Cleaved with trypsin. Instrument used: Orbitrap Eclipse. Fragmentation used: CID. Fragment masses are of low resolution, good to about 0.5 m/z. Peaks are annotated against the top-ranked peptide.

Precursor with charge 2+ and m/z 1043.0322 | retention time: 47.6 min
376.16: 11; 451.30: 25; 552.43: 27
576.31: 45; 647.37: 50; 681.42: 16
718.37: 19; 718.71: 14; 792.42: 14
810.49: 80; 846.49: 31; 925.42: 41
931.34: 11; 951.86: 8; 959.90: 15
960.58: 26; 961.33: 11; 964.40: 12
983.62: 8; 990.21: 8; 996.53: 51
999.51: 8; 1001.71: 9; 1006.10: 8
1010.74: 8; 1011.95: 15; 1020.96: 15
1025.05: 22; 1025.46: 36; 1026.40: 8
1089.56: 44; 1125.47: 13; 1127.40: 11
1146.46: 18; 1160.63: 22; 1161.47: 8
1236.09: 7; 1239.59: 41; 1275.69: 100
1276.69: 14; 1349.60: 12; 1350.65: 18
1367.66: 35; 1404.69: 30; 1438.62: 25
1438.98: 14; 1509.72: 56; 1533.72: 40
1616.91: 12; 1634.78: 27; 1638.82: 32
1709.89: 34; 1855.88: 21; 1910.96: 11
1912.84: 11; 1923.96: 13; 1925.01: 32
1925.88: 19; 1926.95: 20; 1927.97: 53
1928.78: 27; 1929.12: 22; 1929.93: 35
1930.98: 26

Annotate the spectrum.
y1: 451.30
y2: 552.43
y3: 681.42
y4: 810.49
y5: 925.42
y6: 996.53
y7: 1125.47
y8: 1239.59
y9: 1367.66
y10: 1438.62
y11: 1509.72
y12: 1638.82
y13: 1709.89
b1: 376.16
b3: 576.31
b4: 647.37
b5: 718.37
b6: 846.49
b7: 960.58
b8: 1089.56
b9: 1160.63
b10: 1275.69
b11: 1404.69
b12: 1533.72
b13: 1634.78
y4-H2O: 792.42
y9-H2O: 1349.60
y9-NH3: 1350.65
b9 iso1: 1161.47
b10 iso1: 1276.69

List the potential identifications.
(+304.21)-AAEAAQNEADEETK(+304.21)
Assignment confidence: high, 99%
Alternatives: none close

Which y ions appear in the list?
y1, y2, y3, y4, y5, y6, y7, y8, y9, y10, y11, y12 and y13.

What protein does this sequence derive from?
Serine--tRNA ligase (serS, A0A291QC04), residues 83 to 96.